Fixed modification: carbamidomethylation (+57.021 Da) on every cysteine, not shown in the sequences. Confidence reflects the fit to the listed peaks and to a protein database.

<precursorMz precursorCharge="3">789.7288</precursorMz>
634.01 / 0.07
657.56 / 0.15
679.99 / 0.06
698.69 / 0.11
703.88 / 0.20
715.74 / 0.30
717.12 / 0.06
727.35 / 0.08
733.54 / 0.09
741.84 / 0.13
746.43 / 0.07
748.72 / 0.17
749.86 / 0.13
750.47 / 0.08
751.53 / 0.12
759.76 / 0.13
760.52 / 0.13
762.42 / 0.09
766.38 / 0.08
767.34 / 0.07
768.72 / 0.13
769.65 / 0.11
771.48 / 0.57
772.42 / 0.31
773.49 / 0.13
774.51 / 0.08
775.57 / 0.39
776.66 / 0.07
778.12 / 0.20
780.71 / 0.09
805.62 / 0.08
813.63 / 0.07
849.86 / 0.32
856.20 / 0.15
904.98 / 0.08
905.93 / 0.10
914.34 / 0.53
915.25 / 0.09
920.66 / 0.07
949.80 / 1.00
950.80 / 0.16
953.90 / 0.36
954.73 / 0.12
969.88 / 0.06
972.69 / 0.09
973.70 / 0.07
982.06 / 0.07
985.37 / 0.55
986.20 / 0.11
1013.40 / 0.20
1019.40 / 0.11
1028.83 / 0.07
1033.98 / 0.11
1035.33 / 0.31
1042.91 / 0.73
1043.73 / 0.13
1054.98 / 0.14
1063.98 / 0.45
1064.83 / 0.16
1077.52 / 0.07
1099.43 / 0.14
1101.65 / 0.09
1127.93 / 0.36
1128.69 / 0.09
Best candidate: LGLDAAEAQHLM[Oxidation]ESLDWPGAVK 70%; else IGLDAAEAQHLM[Oxidation]ESLDWPGAVK 25%
Fragment matches, taking the likeliest candidate:
634.01 b_12^2
657.56 y_6
698.69 b_13^2
849.86 y_15^2
856.20 b_16^2
914.34 y_16^2
949.80 y_17^2
972.69 y_9
973.70 y_9 isotope
985.37 y_18^2
1042.91 y_19^2
1099.43 y_20^2
1101.65 y_10
1127.93 y_21^2

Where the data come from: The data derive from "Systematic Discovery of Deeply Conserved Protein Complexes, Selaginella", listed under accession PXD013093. Species sampled: Selaginella moellendorffii. Sample conditions: run type: fraction series; material: green tissue; extract: native protein extract, size exclusion chromatography; fraction: SEC fraction 30. Digestion protease: trypsin. The peptides were measured on Orbitrap Fusion Lumos. Low-resolution MS/MS; allow 0.5 m/z on fragment masses.